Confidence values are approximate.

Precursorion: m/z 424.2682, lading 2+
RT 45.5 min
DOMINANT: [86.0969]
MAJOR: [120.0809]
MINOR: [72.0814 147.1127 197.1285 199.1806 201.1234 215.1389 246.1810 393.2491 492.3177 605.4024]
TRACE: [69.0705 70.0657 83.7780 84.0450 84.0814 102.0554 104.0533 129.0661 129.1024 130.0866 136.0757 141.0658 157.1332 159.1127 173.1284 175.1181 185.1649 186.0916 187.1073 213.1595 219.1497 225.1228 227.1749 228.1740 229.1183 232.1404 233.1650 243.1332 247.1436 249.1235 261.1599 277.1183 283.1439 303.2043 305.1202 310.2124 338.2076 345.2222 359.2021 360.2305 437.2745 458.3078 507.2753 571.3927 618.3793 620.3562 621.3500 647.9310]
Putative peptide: ELIVFVK
Estimated probability: 98%
PTMs: none; Calculated mass: 846.5215 Da; Explained intensity: 72%; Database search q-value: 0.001; Protein: CHK kinase-like domain-containing protein (PSYICH_LOCUS3043, A0A9P0G4P8); Taxon: Psylliodes chrysocephalus; Neutral mass: 846.522 Da
What each peak is: 72.08 = immonium V, 84.05 = immonium E-H2O, 84.08 = immonium K-NH3, 86.10 = immonium L/I, 102.06 = a1, 120.08 = immonium F, 129.10 = y1-H2O, 130.09 = y1-NH3, 147.11 = y1, 185.16 = internal IV-CO, 199.18 = internal LI-CO, 213.16 = internal IV, 215.14 = a2, 219.15 = internal VF-CO, 225.12 = b2-H2O, 227.17 = internal LI, 243.13 = b2, 246.18 = y2, 247.14 = internal VF, 303.20 = y5++, 338.21 = b3-H2O, 360.23 = internal IVF, 393.25 = y3, 437.27 = b4-H2O, 492.32 = y4, 605.40 = y5

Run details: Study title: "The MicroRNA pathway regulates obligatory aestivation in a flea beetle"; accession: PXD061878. The origin of the sample is Psylliodes chrysocephalus. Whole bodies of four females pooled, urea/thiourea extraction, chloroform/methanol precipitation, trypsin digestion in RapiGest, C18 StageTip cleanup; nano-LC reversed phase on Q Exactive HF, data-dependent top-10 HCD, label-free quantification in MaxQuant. Sample details: material: whole body, adult females (pool of 4). Proteolysis: trypsin. Ion dissociation was performed by HCD.